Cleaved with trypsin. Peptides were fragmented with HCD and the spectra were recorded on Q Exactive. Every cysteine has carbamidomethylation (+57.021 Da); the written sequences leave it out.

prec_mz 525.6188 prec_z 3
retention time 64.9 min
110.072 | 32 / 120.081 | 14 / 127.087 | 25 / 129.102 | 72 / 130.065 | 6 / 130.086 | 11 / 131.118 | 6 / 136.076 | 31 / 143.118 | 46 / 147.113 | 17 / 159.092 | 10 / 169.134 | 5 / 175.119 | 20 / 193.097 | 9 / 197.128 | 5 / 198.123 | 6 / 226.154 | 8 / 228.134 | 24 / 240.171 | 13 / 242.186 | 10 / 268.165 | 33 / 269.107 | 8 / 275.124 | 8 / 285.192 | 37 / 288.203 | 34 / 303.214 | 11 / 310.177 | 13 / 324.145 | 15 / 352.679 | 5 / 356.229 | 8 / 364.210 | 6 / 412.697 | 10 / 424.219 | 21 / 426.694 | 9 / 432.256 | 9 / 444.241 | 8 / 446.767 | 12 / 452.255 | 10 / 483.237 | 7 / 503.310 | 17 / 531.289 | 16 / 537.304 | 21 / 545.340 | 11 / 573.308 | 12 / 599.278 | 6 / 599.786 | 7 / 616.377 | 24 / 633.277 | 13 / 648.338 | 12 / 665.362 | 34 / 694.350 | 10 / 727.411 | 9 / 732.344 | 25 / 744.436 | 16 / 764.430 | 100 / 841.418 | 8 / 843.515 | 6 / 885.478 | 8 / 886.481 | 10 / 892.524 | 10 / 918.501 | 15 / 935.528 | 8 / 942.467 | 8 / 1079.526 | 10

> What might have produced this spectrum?
GYHGFAVVQAIEKR (very high, 99%)

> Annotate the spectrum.
110.072 immonium H; 120.081 immonium F; 136.076 immonium Y; 175.119 y1; 193.097 a2; 303.214 y2; 364.210 y6-NH3++; 432.256 y3; 452.255 y12+++; 545.340 y4; 616.377 y5; 633.277 b6; 727.411 y6-NH3; 732.344 b7; 744.436 y6